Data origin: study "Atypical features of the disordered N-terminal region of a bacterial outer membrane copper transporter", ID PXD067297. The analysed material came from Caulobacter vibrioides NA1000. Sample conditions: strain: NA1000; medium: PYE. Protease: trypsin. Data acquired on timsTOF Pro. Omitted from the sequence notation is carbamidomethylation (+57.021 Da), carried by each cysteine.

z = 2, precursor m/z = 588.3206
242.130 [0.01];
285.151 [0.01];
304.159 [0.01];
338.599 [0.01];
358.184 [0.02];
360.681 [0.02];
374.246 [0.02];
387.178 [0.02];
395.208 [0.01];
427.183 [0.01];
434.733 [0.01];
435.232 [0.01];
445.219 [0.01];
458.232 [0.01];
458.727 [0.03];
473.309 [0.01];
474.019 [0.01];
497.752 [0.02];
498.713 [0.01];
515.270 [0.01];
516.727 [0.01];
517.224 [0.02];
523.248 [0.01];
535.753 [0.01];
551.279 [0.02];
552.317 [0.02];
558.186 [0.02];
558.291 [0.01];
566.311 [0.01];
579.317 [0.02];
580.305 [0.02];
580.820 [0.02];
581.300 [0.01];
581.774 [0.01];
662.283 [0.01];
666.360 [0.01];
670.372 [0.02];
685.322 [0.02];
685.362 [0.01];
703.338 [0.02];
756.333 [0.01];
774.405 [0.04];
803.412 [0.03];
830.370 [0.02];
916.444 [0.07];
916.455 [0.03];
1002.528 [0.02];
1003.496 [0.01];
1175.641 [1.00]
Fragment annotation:
473.309: y4
703.338: b7
916.444: b9 +VN
458.727: b9^2+
515.270: b10^2+ +L
685.322: b7-H2O
579.317: p-H2O^2+
1175.641: p
Suggested sequence: TRGETASVNLK
Confidence in the match: strong, 90%
Lower-ranked matches: nothing close
PTMs: none
Theoretical neutral mass: 1174.6306 Da
Taxon: Caulobacter vibrioides